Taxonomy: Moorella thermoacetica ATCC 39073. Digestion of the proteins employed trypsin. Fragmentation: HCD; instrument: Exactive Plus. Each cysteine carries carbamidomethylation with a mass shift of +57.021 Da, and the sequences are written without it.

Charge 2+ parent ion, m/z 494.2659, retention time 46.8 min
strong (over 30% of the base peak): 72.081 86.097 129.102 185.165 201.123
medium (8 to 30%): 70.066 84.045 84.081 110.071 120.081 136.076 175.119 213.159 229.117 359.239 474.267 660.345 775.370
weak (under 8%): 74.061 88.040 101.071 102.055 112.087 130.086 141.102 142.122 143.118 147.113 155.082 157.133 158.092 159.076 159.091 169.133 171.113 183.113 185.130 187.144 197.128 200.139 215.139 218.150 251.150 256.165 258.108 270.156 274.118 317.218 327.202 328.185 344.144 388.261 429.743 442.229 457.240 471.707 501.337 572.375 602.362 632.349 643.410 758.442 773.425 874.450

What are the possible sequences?
1. LVDWDAIR	99%

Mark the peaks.
86.097  immonium L/I
185.165  a2
72.081  immonium V
359.239  y3
775.370  y6
175.119  y1
474.267  y4
660.345  y5
213.159  b2
159.091  immonium W
157.133  int. AI-CO
328.185  b3
158.092  y1-NH3
88.040  immonium D
457.240  y4-NH3
112.087  immonium R-NH3
185.130  int. AI

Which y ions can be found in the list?
y1, y3, y4, y5 and y6.

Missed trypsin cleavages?
None.

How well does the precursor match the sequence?
The theoretical value, m/z 494.2665, yields a relative error of -1.3 ppm.